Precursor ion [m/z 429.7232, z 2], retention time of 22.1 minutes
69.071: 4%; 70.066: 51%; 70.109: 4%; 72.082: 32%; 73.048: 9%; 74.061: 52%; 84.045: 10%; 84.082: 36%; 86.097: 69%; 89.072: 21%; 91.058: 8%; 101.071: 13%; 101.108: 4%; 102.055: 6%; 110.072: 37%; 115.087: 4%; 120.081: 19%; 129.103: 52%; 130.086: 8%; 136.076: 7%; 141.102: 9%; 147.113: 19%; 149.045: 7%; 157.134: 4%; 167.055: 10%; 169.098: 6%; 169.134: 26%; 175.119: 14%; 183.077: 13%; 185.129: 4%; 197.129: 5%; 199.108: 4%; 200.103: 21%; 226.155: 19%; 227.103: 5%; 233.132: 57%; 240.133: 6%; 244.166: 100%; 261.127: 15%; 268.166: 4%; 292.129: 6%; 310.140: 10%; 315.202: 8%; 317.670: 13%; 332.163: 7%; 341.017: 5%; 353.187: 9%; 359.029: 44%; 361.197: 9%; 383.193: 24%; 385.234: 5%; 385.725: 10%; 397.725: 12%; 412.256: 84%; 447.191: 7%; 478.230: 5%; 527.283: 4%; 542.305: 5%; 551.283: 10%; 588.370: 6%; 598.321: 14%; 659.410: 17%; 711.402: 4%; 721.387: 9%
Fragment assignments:
m/z 70.066: Imm-P
m/z 84.082: Imm-K-NH3
m/z 86.097: Imm-L/I
m/z 101.108: Imm-K
m/z 129.103: y1-H2O
m/z 130.086: y1-NH3
m/z 147.113: y1
m/z 197.129: b2-CH4SO
m/z 226.155: y2-H2O
m/z 233.132: a2
m/z 244.166: y2
m/z 261.127: b2
m/z 268.166: b3-CH4SO
m/z 315.202: y3
m/z 332.163: b3
m/z 383.193: b4-CH4SO
m/z 397.725: precursor-CH4SO(2+)
m/z 412.256: y4
m/z 447.191: b4
m/z 527.283: y5
m/z 551.283: b6-CH4SO
m/z 598.321: y6
m/z 711.402: y7
Candidates: {"M(ox)LADPAPK": "99%"}
Chemical formula: C37H63N9O12S
Error: +0.2 ppm
Matched intensity: 55%

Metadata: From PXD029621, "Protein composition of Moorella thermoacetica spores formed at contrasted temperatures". Sampled organism(s): Moorella thermoacetica ATCC 39073. Spores lysed by bead beating, proteins given a short SDS-PAGE migration and in-gel trypsin digestion; nanoLC C18 75-min gradient on a Q Exactive Plus, data-dependent HCD, label-free spectral counting. The sample: strain: ATCC 39073; material: spores; treatment: sporulation at 55 °C; medium: meat liver agar; extract: total spore protein extract. The peptides come from proteins digested with trypsin. Mass spectrometer: Exactive Plus. Fragmentation method: HCD.